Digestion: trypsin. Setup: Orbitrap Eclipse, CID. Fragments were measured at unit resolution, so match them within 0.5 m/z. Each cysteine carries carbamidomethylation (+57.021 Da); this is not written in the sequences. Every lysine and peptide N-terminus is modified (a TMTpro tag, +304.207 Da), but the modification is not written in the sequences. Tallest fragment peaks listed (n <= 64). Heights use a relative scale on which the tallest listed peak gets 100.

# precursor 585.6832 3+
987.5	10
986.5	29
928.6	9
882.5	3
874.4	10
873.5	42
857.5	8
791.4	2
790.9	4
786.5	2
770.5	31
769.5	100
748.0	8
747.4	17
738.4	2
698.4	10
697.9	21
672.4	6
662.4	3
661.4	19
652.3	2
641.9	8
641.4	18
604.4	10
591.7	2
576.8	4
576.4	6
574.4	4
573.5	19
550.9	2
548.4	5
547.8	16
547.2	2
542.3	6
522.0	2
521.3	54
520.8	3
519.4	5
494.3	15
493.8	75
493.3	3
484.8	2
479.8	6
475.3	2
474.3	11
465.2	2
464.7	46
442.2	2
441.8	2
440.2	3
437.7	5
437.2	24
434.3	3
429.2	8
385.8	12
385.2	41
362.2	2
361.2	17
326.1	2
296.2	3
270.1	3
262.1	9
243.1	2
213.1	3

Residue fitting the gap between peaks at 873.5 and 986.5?
Gap of 113.0 observed, consistent with residue mass 113.1 for leucine or isoleucine (L/I).

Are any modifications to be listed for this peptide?
No, none to report.

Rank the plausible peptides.
ELGGPDLPVVLVSR
ID confidence: 0.99

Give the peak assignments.
769.5 -> y_7, 493.8 -> b_7++, 873.5 -> b_6, 385.2 -> y_7++, 770.5 -> y_7 iso1, 986.5 -> b_7, 437.2 -> b_6++, 697.9 -> b_11++, 661.4 -> b_4 or y_13++, 573.5 -> y_5, 641.4 -> b_10++, 361.2 -> y_3, 747.4 -> b_12++, 547.8 -> y_10++, 474.3 -> y_4, 604.4 -> b_3, 874.4 -> b_6 iso1, 987.5 -> b_7 iso1, 262.1 -> y_2, 672.4 -> y_6, 542.3 -> b_8++, 519.4 -> a_2, 574.4 -> y_5 iso1, 790.9 -> b_13++, 434.3 -> b_1, 882.5 -> y_8, 362.2 -> y_3 iso1, 441.8 -> y_8++, 475.3 -> y_4 iso1

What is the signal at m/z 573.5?
Peak m/z 573.5 -> y_5: the last 5 residues (VLVSR), charge 1+.

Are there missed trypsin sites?
Missed cleavages: none.